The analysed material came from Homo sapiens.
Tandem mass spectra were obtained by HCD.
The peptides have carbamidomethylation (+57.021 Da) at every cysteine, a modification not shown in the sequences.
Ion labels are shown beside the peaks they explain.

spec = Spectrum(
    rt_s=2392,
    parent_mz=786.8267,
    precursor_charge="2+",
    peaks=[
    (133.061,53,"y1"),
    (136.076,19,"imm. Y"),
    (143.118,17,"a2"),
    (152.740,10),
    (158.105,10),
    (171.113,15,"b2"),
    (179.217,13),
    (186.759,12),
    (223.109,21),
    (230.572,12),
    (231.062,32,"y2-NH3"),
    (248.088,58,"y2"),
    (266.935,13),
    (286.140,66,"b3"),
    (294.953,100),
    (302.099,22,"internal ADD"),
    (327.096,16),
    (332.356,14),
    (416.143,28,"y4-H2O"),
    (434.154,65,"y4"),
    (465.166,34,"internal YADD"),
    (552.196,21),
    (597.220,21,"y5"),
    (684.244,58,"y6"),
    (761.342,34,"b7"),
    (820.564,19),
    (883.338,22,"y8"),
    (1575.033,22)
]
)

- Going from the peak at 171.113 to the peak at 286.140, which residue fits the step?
  Between the peaks lies a gap of 115.027, matching aspartate (D), for which the residue mass is 115.027.

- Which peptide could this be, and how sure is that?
  AVDFQEAQSYADDN - 0.99

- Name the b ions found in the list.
  b2, b3 and b7.